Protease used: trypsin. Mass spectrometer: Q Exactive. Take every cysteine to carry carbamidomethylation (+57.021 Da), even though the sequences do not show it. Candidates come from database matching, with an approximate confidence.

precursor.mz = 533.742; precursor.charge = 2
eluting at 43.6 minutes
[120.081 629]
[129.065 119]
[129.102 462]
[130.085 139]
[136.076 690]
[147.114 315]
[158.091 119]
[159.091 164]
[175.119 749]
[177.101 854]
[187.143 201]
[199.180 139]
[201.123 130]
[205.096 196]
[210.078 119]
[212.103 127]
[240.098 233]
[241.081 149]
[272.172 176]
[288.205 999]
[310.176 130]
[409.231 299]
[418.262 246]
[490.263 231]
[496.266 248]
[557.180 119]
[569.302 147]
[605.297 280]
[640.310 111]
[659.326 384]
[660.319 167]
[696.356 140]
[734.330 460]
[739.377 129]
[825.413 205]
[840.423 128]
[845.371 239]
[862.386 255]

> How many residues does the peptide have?
The peptide is 9 residues long.

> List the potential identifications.
GFQEDSDIR
Assignment confidence: 99%

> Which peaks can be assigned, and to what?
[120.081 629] [Imm-F]
[129.065 119] [unassigned]
[129.102 462] [unassigned]
[130.085 139] [unassigned]
[136.076 690] [unassigned]
[147.114 315] [unassigned]
[158.091 119] [y1-NH3+]
[159.091 164] [unassigned]
[175.119 749] [y1+]
[177.101 854] [a2+]
[187.143 201] [unassigned]
[199.180 139] [unassigned]
[201.123 130] [unassigned]
[205.096 196] [b2+]
[210.078 119] [unassigned]
[212.103 127] [unassigned]
[240.098 233] [unassigned]
[241.081 149] [unassigned]
[272.172 176] [unassigned]
[288.205 999] [y2+]
[310.176 130] [unassigned]
[409.231 299] [unassigned]
[418.262 246] [unassigned]
[490.263 231] [y4+]
[496.266 248] [unassigned]
[557.180 119] [unassigned]
[569.302 147] [unassigned]
[605.297 280] [y5+]
[640.310 111] [unassigned]
[659.326 384] [unassigned]
[660.319 167] [unassigned]
[696.356 140] [unassigned]
[734.330 460] [y6+]
[739.377 129] [unassigned]
[825.413 205] [unassigned]
[840.423 128] [unassigned]
[845.371 239] [y7-NH3+]
[862.386 255] [y7+]

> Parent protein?
Endoplasmic reticulum transmembrane helix translocase (Atp13a1, A6KAB6), residues 202 to 210.

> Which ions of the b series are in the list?
b2.

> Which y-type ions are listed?
y1, y2, y4, y5, y6 and y7.

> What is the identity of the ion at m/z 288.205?
m/z: 288.205 | Ion: y2+ | Description: the last 2 residues (IR), charge 1+